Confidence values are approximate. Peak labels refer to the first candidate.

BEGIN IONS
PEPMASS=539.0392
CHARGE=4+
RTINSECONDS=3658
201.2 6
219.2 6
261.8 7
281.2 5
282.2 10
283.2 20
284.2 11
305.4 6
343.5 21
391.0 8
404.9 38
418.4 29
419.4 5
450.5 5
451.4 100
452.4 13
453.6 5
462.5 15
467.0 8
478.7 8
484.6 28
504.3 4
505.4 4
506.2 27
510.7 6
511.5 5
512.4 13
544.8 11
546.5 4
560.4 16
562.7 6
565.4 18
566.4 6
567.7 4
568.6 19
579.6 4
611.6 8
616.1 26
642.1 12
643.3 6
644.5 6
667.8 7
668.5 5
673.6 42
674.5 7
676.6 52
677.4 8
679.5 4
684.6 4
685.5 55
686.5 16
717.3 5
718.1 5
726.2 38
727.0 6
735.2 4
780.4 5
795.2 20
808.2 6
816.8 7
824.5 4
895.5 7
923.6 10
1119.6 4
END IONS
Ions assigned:
| m/z | ion |
|---|---|
| 451.4 | y1 |
| 261.8 | y2++ |
| 685.5 | y3 |
| 343.5 | y3++ |
| 616.1 | y8++ |
| 673.6 | y9++ |
| 795.2 | y11++ |
| 418.4 | b1 |
| 565.4 | b2 |
| 283.2 | b2++ |
| 679.5 | b3 |
| 404.9 | b4++ |
| 923.6 | b5 |
| 462.5 | b5++ |
| 1119.6 | b7 |
| 560.4 | b7++ |
| 642.1 | b8++ |
| 676.6 | b9-H2O++ |
| 726.2 | b10-H2O++ |
| 895.5 | a5 |
| 419.4 | b1 13C |
| 452.4 | y1 13C |
| 566.4 | b2 13C |
| 686.5 | y3 13C |
Candidate: (+304.21)-LM(+15.99)NEDPVYSVYAK(+304.21) (secure, 99%)
Formula: C83[13C]14H153N21[15N]2O29S
Error: -2.7 ppm
Explained intensity: 65%
Backbone bonds with an ion: 10 of 12
Precursor neutral mass: 2152.128 Da

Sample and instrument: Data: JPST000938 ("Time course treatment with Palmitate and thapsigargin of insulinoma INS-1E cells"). Sample origin: Rattus rattus. Sample details: material: INS-1E insulinoma cells; strain: INS-1E. For digestion, trypsin was used. These are CID spectra acquired on LTQ Orbitrap Velos. Fragment masses are of low resolution, good to about 0.5 m/z.